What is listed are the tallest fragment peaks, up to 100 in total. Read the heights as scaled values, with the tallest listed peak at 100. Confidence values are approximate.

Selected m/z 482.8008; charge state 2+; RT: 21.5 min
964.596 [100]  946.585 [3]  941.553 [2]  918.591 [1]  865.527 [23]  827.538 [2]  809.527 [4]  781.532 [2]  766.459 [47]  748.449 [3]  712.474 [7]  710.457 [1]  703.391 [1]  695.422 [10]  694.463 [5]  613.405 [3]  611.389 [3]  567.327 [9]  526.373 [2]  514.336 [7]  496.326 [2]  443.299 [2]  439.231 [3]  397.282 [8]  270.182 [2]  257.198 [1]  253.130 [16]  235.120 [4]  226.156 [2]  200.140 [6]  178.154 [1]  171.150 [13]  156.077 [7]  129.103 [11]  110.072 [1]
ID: VVAKKSVPH
Est. probability: 0.99
Modified residues: none | Formula: C44H77N13O11 | Calculated mass: 963.5866 Da | Error: +0.5 ppm | Matched intensity: 86% | Cleavages seen: 8 of 8 | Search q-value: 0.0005 | Protein match: Neuroendocrine protein 7B2 (SCG5, P05408) | Location: 195-203 | Organism: Homo sapiens | Precursor neutral mass: 963.587 Da
Fragment assignments: 110.07 -> immonium H; 156.08 -> y1; 171.15 -> a2; 200.14 -> internal-AK; 235.12 -> y2-H2O; 253.13 -> y2; 257.20 -> internal-KK; 270.18 -> b3; 439.23 -> y4; 443.30 -> internal-KKSV; 526.37 -> b5; 567.33 -> y5; 613.41 -> b6; 694.46 -> b7-H2O; 695.42 -> y6; 712.47 -> b7; 748.45 -> y7-H2O; 766.46 -> y7; 781.53 -> a8; 809.53 -> b8; 865.53 -> y8; 964.60 -> precursor

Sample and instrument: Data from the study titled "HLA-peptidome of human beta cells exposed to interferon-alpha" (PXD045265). The sample material stems from Homo sapiens. Sample details: strain: ECN90 beta-cell line; material: pancreatic beta cells; treatment: interferon-alpha; fraction: even HPLC fractions pool. Enzyme: none (no digestion step). Spectra were acquired on Q Exactive HF.